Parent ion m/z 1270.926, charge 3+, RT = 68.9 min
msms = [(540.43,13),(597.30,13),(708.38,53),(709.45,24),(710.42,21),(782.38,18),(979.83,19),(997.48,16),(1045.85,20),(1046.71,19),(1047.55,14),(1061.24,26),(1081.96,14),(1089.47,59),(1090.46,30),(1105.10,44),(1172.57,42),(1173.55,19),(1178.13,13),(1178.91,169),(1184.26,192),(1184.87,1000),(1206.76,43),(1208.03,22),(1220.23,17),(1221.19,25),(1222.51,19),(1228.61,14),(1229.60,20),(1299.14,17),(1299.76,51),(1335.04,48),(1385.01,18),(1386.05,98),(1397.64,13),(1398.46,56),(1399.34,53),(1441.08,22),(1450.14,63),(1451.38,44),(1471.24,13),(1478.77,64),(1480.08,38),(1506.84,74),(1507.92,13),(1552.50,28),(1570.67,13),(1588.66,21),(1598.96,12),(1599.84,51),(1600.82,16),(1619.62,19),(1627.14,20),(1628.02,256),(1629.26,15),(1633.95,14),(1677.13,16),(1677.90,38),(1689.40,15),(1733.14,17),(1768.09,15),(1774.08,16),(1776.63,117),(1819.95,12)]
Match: FLPTVGGQLETAGQGFSYGKGSSGGQAGSSGSAGQYGSDR (good, 90%)
Explained intensity: 13%
Backbone bonds with an ion: 5 of 39
Measured neutral mass: 3809.756 Da
Labelled peaks: 708.38 y6-NH3 | 709.45 y6-NH3 13C | 1061.24 y23++ | 1184.26 y38+++ or b25-NH3++ | 1206.76 y26++ | 1335.04 y29++ | 1480.08 b32++ | 1627.14 y35++

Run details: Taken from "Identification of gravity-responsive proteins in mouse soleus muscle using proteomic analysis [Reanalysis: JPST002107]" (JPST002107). Sampled organism(s): Mus musculus. Proteins were cut into peptides with trypsin. Instrument used: LTQ Orbitrap Elite. Fragment masses are of low resolution, good to about 0.5 m/z.